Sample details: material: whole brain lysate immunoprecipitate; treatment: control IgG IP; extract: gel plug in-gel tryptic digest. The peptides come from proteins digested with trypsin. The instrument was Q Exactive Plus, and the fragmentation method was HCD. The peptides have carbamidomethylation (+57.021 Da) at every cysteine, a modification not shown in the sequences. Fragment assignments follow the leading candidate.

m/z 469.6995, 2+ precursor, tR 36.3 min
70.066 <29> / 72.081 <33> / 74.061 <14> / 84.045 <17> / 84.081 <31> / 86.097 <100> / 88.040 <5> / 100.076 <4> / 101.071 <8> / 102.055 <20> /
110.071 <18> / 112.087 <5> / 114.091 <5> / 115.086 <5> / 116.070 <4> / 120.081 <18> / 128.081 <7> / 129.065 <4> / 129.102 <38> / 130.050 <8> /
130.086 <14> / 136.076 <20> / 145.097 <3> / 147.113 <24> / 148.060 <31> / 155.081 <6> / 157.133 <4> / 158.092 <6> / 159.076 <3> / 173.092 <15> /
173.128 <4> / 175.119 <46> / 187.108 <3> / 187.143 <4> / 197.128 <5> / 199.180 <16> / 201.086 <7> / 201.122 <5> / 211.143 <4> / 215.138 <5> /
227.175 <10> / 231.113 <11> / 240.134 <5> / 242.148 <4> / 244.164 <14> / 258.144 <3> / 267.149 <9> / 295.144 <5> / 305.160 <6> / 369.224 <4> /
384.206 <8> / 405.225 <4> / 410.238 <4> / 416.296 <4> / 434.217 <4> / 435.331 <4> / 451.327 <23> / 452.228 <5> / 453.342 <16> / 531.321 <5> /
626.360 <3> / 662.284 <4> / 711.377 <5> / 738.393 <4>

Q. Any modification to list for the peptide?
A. None to report.

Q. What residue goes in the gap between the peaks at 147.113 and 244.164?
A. Between the peaks lies a gap of 97.051, matching proline (P), for which the residue mass is 97.053.

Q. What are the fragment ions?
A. 70.066 immonium P, 84.045 immonium E-H2O, 84.081 immonium K-NH3, 102.055 a1, 120.081 immonium F, 129.102 y1-H2O, 130.086 y1-NH3, 147.113 y1, 244.164 y2, 662.284 y5

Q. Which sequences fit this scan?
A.
1. EFEECPK [highly likely, 90%]

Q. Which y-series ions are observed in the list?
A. y1, y2 and y5.

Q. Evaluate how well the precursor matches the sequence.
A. Against the calculated m/z of 469.6998, the error is -0.7 ppm.

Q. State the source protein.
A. Jouberin (Ahi1, Q8K3E5), residues 286 to 292.